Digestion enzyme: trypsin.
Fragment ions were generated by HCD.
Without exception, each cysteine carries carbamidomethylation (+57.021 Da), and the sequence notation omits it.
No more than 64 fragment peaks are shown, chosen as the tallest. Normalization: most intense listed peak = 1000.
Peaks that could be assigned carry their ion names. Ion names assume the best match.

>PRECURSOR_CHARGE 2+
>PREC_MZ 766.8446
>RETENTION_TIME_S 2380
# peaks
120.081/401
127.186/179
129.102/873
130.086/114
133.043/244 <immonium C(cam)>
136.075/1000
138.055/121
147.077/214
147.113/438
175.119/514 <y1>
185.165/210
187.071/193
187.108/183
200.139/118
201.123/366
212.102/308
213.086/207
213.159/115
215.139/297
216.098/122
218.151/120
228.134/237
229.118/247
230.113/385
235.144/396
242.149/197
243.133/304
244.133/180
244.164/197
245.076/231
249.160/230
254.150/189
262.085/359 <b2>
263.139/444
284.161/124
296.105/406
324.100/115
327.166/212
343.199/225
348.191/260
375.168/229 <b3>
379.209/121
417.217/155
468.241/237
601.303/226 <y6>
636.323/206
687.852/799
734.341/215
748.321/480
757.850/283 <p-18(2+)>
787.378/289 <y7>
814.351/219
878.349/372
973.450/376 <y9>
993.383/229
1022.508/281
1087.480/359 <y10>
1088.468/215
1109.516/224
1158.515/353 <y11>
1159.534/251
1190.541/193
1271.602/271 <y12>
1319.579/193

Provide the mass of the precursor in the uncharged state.
Using (m/z − 1.00728) × 2, the mass is 1531.675 Da.

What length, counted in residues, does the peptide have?
14 amino acid residues.

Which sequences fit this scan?
TCLANGEWSGNAPR (0.90)

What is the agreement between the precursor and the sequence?
The calculated m/z comes out at 766.8492, for an error of -6.0 ppm.

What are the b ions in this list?
b2 and b3.

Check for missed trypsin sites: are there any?
No, none.

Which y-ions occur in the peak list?
y1, y6, y7, y9, y10, y11 and y12.